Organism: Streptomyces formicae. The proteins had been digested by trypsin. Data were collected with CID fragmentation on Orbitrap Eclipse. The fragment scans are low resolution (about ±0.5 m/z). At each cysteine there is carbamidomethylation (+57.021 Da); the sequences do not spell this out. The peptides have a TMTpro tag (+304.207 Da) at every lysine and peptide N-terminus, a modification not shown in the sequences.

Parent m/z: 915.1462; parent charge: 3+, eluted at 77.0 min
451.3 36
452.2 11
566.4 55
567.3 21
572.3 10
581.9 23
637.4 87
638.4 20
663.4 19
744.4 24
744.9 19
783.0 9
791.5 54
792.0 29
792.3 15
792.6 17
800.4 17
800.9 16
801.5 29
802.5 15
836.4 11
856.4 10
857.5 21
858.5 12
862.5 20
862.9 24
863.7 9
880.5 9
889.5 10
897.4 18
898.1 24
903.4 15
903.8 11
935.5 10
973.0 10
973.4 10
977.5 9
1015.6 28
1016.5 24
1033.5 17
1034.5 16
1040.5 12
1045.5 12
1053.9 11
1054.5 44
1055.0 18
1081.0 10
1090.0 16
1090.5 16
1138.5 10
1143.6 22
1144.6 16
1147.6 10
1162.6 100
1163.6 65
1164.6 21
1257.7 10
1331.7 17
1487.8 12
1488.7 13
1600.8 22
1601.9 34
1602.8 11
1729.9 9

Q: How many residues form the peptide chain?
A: Length: 20 residues.

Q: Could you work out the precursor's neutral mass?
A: Mass (neutral) 2742.417 Da, computed as (m/z − 1.00728) × 3.

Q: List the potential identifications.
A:
  NMIQAGNEPDLLQTGGYADK - 0.99

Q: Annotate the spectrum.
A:
  451.3 y1
  452.2 y1 iso1
  566.4 y2
  567.3 y2 iso1
  572.3 y8²⁺
  637.4 y3
  638.4 y3 iso1
  663.4 b3
  744.4 b11²⁺
  791.5 b4 or y12²⁺
  800.4 y4
  800.9 b12²⁺
  857.5 y5
  858.5 y5 iso1
  862.5 b5
  1015.6 y7
  1033.5 b7
  1054.5 b17²⁺
  1143.6 y8
  1162.6 b8
  1163.6 b8 iso1
  1487.8 b11
  1488.7 b11 iso1
  1600.8 b12

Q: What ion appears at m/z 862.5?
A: m/z 862.5, ion b5, the first 5 residues (NMIQA), charge 1+.

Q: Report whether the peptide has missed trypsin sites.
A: Missed cleavages: none.

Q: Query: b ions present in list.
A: b3, b5, b7, b8, b11, b12 and b17.

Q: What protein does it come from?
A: Putative secreted solute-binding protein (KY5_6176, A0A291QI87), residues 85 to 104.